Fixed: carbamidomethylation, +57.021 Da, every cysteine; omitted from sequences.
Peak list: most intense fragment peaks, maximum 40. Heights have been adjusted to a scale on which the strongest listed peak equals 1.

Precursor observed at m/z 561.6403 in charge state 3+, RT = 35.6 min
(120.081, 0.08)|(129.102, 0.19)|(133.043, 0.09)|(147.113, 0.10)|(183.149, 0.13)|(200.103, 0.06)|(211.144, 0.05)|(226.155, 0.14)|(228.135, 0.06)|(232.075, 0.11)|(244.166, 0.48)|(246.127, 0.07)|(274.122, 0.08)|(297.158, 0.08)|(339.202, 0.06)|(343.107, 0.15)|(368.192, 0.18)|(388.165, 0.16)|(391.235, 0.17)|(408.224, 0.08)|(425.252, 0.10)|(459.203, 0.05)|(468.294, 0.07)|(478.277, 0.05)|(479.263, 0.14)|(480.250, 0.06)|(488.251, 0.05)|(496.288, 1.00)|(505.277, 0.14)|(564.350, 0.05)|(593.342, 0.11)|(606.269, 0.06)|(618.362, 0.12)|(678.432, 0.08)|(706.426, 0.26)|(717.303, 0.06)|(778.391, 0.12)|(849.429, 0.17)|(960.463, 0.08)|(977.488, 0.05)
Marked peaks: 147.113 (y1); 244.166 (y2); 391.235 (y3); 505.277 (y4); 618.362 (y5); 778.391 (y6); 849.429 (y7); 977.488 (y8); 226.155 (b2); 425.252 (b4); 496.288 (b5); 593.342 (b6); 706.426 (b7); 129.102 (y1-H2O); 488.251 (y4-NH3); 960.463 (y8-NH3); 408.224 (b4-NH3); 478.277 (b5-H2O); 479.263 (b5-NH3); 468.294 (a5); 678.432 (a7); 183.149 (int PI-CO); 200.103 (int AQ); 211.144 (int PI); 228.135 (int LN); 232.075 (int AC); 246.127 (int CL-CO); 274.122 (int CL); 297.158 (int PAQ); 339.202 (int PIQ); 368.192 (int PAQA); 388.165 (int CLN); 459.203 (int ACLN); 120.081 (immonium F); 133.043 (immonium C(cam))
First choice: KPAQAPIQACLNFPK, 99%
Share of listed intensity explained: 93% | Measured neutral mass: 1681.899 Da

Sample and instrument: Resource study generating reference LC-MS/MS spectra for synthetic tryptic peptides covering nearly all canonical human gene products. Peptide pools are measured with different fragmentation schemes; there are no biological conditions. Sample conditions: run type: standard. Fragmentation: HCD. The peptides are synthetic standards.